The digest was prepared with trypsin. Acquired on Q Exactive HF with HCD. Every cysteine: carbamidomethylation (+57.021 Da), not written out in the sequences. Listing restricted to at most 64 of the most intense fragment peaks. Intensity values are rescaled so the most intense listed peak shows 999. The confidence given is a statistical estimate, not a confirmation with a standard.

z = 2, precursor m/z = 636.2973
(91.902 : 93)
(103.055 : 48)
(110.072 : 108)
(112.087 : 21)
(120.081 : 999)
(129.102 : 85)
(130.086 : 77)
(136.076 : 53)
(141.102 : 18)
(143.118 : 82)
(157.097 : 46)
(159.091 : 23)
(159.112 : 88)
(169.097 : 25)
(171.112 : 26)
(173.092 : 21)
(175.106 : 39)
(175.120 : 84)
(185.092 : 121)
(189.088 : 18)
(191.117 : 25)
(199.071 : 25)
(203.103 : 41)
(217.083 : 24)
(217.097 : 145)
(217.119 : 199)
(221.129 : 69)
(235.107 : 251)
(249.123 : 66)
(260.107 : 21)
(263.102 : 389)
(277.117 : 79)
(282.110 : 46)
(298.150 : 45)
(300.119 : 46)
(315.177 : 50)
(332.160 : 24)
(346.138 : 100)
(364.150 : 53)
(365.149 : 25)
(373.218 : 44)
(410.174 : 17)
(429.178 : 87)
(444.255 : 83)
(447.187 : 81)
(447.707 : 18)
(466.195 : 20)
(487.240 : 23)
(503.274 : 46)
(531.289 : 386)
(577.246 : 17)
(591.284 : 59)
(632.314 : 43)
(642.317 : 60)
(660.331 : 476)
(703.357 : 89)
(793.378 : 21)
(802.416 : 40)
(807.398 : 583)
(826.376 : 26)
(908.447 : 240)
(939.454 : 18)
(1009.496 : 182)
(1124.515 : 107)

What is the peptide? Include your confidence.
FDTTFESARPT
Confidence in the match: near certain

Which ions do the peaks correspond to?
imm(R-NH3) 112.087
imm(F) 120.081
internal-TT-CO 175.106
internal-TT-H2O 185.092
internal-DT-CO 189.088
internal-DT-H2O 199.071
internal-TT 203.103
internal-DT 217.083
y2+ 217.119
internal-TF-CO 221.129
a2+ 235.107
internal-TF 249.123
b2+ 263.102
internal-FE 277.117
internal-SAR 315.177
b3-H2O+ 346.138
b3+ 364.150
y3+ 373.218
y4+ 444.255
b4-H2O+ 447.187
y5+ 531.289
y6-H2O+ 642.317
y6+ 660.331
y7+ 807.398
y8+ 908.447
y9+ 1009.496
y10+ 1124.515

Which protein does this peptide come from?
NAD-dependent protein deacylase sirtuin-6 (SIRT6, Q8N6T7), residues 82 to 92.

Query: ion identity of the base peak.
Assignment for m/z 120.081: imm(F), i.e. the immonium ion of phenylalanine.

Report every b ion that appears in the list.
b2 and b3.

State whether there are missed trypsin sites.
None.